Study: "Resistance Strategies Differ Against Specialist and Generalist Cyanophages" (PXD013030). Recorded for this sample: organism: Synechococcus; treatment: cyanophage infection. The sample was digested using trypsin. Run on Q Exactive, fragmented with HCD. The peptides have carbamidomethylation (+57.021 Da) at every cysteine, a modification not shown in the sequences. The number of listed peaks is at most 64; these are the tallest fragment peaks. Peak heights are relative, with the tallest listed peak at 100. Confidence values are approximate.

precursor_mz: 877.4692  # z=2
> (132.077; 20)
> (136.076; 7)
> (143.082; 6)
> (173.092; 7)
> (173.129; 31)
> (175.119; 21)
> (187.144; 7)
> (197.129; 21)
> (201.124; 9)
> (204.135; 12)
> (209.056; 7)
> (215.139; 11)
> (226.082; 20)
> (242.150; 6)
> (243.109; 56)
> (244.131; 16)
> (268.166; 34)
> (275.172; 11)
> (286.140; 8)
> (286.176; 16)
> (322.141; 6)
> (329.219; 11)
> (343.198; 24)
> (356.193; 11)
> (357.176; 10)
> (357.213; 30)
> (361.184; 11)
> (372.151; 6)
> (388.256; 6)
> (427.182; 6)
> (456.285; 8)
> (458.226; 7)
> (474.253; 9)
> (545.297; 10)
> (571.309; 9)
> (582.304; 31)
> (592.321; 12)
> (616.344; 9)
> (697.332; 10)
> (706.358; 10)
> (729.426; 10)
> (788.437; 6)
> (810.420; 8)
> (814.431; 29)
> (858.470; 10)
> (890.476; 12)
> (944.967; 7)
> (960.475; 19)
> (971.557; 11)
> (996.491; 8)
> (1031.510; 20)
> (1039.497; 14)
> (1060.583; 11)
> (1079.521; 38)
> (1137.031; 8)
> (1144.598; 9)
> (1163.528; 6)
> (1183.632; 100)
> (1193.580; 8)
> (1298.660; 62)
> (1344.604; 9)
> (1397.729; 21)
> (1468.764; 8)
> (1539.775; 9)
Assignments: 175.119 -> y1 +R | 361.184 -> y3 +AD | 616.344 -> y6 +AAI | 729.426 -> y7 +L | 858.470 -> y8 +E | 971.557 -> y9 +L | 1183.632 -> y11 +PD | 592.321 -> y11^2+ | 1298.660 -> y12 +D | 1397.729 -> y13 +V | 1468.764 -> y14 +A | 215.139 -> b2 +IT | 286.176 -> b3 +A | 357.213 -> b4 +A | 456.285 -> b5 +V | 571.309 -> b6 +D | 197.129 -> b2-H2O | 268.166 -> b3-H2O | 187.144 -> a2 | 329.219 -> a4 | 143.082 -> AA internal | 173.092 -> TA internal | 242.150 -> AAV internal | 244.131 -> TAA internal | 286.140 -> AVD internal | 343.198 -> TAAV internal | 357.176 -> AAVD internal | 427.182 -> VDPD internal
Putative peptide: ITAAVDPDLELAAIADR, 0.99
PTMs: none
Formula: C76H128N20O27
Mass error: -1.1 ppm
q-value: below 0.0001
Measured neutral mass: 1752.924 Da
Order not shown by the fragments: I1-T2, P7-D8, A12-I14, A15-D16